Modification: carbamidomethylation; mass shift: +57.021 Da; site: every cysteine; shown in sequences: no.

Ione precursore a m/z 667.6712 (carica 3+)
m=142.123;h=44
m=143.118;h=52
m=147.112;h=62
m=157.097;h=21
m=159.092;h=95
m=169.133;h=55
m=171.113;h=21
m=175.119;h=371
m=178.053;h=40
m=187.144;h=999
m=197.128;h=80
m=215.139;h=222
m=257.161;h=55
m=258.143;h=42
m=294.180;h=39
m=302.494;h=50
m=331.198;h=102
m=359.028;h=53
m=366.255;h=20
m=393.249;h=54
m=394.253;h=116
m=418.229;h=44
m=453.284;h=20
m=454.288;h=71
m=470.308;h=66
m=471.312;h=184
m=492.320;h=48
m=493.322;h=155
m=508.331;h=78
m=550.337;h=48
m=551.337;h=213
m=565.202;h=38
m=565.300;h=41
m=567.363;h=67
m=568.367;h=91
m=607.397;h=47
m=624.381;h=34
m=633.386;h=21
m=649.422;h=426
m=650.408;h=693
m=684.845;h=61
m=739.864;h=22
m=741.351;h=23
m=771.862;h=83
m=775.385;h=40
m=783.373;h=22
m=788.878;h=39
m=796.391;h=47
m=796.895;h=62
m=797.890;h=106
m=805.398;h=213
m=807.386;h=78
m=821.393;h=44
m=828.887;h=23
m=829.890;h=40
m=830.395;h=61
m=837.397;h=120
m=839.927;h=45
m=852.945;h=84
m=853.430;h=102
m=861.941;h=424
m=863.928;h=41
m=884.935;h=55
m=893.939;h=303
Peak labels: none
Top hit: not identified
Observed mass: 1999.992 Da

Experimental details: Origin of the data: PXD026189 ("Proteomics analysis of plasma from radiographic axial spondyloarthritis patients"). Organism: Homo sapiens. The sample: material: depleted plasma; time: baseline; treatment: none (pre-treatment); clinical group: axial spondyloarthritis, responder. Proteolytic enzyme: trypsin. Instrument | Q Exactive HF.